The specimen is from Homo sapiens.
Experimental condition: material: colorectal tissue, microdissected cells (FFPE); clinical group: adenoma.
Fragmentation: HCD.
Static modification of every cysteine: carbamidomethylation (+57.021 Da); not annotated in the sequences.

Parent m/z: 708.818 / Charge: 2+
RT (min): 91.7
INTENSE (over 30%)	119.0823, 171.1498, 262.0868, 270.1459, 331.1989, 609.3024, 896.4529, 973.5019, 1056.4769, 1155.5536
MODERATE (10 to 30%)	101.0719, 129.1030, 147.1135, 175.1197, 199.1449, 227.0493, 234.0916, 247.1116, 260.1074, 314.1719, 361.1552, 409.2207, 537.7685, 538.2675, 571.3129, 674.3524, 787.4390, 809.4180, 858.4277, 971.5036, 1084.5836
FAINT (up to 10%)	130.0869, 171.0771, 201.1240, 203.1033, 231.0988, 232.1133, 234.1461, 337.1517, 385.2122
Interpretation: TCVCSTVAEFSR (0.99)
Molecular formula: C57H93N17O21S2
Monoisotopic mass: 1415.6173 Da
Backbone bonds with an ion: 8 of 11
Organism: Homo sapiens
Peak labels:
ion	m/z
y9	1056.4769
b2	262.0868
y10	1155.5536
y8	896.4529
y5	609.3024
y7	809.4180
y4	538.2675
b3	361.1552
y3	409.2207
y1	175.1197
a2	234.0916
internal CV	260.1074
internal CV-CO	232.1133
internal TV	201.1240